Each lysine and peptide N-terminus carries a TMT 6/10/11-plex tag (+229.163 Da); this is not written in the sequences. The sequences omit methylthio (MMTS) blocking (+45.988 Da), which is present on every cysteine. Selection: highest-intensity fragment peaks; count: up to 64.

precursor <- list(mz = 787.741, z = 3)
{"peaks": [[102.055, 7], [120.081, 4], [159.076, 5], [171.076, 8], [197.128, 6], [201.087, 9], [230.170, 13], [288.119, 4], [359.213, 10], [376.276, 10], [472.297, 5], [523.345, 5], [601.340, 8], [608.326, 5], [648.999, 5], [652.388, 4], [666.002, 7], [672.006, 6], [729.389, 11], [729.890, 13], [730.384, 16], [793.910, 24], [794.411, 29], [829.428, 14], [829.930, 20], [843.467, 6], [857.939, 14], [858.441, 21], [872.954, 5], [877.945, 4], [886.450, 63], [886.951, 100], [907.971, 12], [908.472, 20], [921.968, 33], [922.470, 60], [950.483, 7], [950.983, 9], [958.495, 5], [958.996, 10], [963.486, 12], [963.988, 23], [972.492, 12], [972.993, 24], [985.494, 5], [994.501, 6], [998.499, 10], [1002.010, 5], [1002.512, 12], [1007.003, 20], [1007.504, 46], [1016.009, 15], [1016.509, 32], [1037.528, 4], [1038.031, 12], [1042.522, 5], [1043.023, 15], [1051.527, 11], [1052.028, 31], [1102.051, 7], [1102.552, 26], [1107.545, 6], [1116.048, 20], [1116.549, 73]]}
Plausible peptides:
1. ELEEISERLEEAGGATSAQI (0.99)
Formula: C96[13C]4H166N25[15N]O39; Theoretical neutral mass: 2360.1910 Da; Explained intensity: 68%; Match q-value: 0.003
Assignments: {"886.951": "b14^2 M+1", "886.450": "b14^2", "922.470": "b15^2 M+1", "1007.504": "b17-NH3^2", "921.968": "b15^2", "1016.509": "b17^2 M+1", "794.411": "b11^2 M+1", "972.993": "b16^2 M+1", "793.910": "b11^2", "963.988": "b16-NH3^2", "858.441": "b13^2 M+1", "829.930": "b12^2 M+1", "1007.003": "b17-H2O^2", "730.384": "b4", "1043.023": "b18-NH3^2", "1016.009": "b17^2", "829.428": "b12^2", "857.939": "b13^2", "729.890": "b10^2 M+1", "230.170": "cleaved tag", "972.492": "b16^2", "963.486": "b16-H2O^2", "1002.512": "y19^2 M+1", "729.389": "b10^2", "1051.527": "b18^2", "359.213": "b1", "601.340": "b3", "102.055": "imm E", "843.467": "b5", "472.297": "b2", "1042.522": "b18-H2O^2", "1002.010": "y19^2", "608.326": "b8^2", "877.945": "b14-NH3^2"}

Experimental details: Organism(s): Mus musculus. Experimental condition: strain: C57BL/6J; material: quadriceps muscle; extract: TiO2 phosphopeptide enrichment (acetyl-lysine flow-through); sex: male; mixed groups: young, aged, aged + Corylin, pooled reference. The peptides come from proteins digested with trypsin. Acquired on Orbitrap Fusion Lumos.